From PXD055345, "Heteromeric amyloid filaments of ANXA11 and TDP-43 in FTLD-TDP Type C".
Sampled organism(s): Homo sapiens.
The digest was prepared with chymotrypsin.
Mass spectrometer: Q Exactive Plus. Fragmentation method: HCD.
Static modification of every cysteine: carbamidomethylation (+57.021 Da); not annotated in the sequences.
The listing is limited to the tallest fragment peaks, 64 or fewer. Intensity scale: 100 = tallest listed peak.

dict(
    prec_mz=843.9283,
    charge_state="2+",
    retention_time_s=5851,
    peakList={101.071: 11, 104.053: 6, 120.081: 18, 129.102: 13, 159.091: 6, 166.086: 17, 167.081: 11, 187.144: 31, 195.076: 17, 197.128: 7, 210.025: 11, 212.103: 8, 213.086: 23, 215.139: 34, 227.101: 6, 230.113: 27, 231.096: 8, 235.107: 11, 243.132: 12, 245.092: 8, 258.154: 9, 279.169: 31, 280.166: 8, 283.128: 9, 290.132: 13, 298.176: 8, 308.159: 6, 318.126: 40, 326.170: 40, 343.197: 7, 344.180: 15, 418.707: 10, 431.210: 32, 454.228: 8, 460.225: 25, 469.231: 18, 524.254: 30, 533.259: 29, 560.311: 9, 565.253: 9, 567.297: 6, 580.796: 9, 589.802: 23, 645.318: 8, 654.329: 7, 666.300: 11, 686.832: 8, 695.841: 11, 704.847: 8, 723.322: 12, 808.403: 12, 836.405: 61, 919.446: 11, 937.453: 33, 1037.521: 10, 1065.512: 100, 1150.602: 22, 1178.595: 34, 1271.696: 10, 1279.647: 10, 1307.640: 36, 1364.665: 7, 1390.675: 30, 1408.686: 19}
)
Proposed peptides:
- TRFCTGLTQIETLF: 99%
Mods: only the fixed ones; Theoretical neutral mass: 1685.8447 Da; Precursor mass error: -1.6 ppm; Intensity explained: 77%; Cleavages seen: 11 of 13; Protein match: Creatine kinase B-type (CKB, P12277); Taxon: Homo sapiens; Neutral mass: 1685.842 Da; Residues the ladder does not order: T1-R2, F3-C4
Marked peaks: 166.086 y1 | 279.169 y2 | 258.154 b2 | 565.253 b4 | 666.300 b5 | 723.322 b6 | 836.405 b7 | 418.707 b7 2+ | 937.453 b8 | 469.231 b8 2+ | 1065.512 b9 | 533.259 b9 2+ | 1178.595 b10 | 589.802 b10 2+ | 1307.640 b11 | 654.329 b11 2+ | 1408.686 b12 | 704.847 b12 2+ | 919.446 b8-H2O | 460.225 b8-H2O 2+ | 524.254 b9-H2O 2+ | 580.796 b10-H2O 2+ | 645.318 b11-H2O 2+ | 1390.675 b12-H2O | 695.841 b12-H2O 2+ | 1037.521 a9 | 1150.602 a10 | 1279.647 a11 | 187.144 internal LT-CO | 197.128 internal LT-H2O | 212.103 internal TQ-H2O | 213.086 internal ET-H2O | 215.139 internal LT | 230.113 internal TQ | 231.096 internal ET | 243.132 internal IE | 326.170 internal IET-H2O | 343.197 internal LTQ | 344.180 internal IET | 101.071 Q immonium | 120.081 F immonium